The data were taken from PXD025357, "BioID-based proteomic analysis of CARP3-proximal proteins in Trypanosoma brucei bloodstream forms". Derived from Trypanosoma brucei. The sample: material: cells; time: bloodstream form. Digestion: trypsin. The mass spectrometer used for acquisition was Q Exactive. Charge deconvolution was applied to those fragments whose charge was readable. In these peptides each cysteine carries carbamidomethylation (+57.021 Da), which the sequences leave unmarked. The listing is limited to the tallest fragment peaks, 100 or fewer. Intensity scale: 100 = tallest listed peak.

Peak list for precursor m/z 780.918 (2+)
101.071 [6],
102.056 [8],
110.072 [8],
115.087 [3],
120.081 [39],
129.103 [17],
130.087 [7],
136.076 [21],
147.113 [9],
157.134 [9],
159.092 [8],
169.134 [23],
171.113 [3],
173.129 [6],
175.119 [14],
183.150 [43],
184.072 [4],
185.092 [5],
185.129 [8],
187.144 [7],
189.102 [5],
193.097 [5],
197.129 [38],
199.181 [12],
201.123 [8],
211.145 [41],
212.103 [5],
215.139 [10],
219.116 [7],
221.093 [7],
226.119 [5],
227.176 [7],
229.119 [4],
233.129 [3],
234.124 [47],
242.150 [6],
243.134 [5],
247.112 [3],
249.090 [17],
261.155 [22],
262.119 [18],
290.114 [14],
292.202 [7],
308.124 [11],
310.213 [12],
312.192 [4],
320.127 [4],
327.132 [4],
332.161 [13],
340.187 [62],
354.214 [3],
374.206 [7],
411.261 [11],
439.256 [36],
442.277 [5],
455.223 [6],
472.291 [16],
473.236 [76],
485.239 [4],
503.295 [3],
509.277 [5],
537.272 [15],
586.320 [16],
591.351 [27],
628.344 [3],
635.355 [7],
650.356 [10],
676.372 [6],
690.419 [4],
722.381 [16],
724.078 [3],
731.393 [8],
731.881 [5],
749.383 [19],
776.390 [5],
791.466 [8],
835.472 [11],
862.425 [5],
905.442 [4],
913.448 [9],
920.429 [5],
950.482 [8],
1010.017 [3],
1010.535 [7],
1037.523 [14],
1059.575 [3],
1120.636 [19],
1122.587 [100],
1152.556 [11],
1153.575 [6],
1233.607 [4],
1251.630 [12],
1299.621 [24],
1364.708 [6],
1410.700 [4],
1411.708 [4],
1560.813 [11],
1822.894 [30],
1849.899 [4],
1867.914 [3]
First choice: VPLEPIYYLPDGGK
Certainty: very strong
PTMs: none; Molecular formula: C75H113N15O21; Theoretical neutral mass: 1559.8235 Da; Intensity explained: 45%; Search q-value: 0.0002; Protein match: Uncharacterized protein (Tb04.1D20.520, Q57Y08); Species: Trypanosoma brucei
Peak labels: {"imm(E)": 102.056, "y1-H2O": 129.103, "y1-NH3": 130.087, "imm(Y)": 136.076, "y1": 147.113, "a2": 169.134, "b2": 197.129, "y3": 261.155, "b3-H2O": 292.202, "b3": 310.213, "int(PDGG)": 327.132, "int(PLE)": 340.187, "int(PIY)": 374.206, "a4": 411.261, "b4": 439.256, "y5-H2O": 455.223, "y5": 473.236, "int(PIYY)": 537.272, "y6": 586.320, "int(PIYYL)": 650.356, "y13-H2O++": 722.381, "y13++": 731.393, "y7": 749.383, "y10": 1122.587, "y11-H2O": 1233.607, "y11": 1251.630, "y12": 1364.708}